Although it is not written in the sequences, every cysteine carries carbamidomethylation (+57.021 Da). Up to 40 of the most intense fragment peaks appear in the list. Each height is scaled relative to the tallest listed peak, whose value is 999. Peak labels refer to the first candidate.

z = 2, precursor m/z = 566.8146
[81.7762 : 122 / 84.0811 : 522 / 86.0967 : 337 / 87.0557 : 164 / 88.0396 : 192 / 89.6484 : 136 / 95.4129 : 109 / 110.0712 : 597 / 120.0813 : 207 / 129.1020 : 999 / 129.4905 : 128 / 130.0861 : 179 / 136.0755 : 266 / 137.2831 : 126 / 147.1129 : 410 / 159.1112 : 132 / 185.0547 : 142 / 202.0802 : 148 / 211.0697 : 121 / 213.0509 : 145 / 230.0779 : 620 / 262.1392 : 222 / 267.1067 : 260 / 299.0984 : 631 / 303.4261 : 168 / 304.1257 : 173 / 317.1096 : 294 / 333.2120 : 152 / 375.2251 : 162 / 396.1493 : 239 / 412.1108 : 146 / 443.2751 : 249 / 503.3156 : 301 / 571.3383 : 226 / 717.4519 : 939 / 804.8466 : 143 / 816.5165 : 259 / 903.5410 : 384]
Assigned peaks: 147.1129 is y_1 +K, 262.1392 is y_2 +D, 375.2251 is y_3 +L, 503.3156 is y_4 +K, 717.4519 is y_6 +TI, 816.5165 is y_7 +V, 903.5410 is y_8 +S, 230.0779 is b_2 +DN, 317.1096 is b_3 +S, 129.1020 is y_1-H2O, 130.0861 is y_1-NH3, 443.2751 is y_8-H2O²⁺, 213.0509 is b_2-NH3, 299.0984 is b_3-H2O, 88.0396 is a_1, 202.0802 is a_2, 84.0811 is imm. K-NH3, 86.0967 is imm. L/I, 87.0557 is imm. N
Possible identities:
  DNSVTIKLDK - high
Modified residues: none
Precursor mass error: +1.0 ppm
Matched intensity: 67%
Bonds covered: 7 of 9
Species: Bacillus atrophaeus

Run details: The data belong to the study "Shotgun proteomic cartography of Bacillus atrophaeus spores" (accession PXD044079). Species of origin: Bacillus atrophaeus ATCC 9372. Recorded for this sample: strain: ATCC 9372; material: spores; extract: SDS-PAGE single band, trypsin digest. The proteins underwent trypsin digestion. Measured on Q Exactive HF.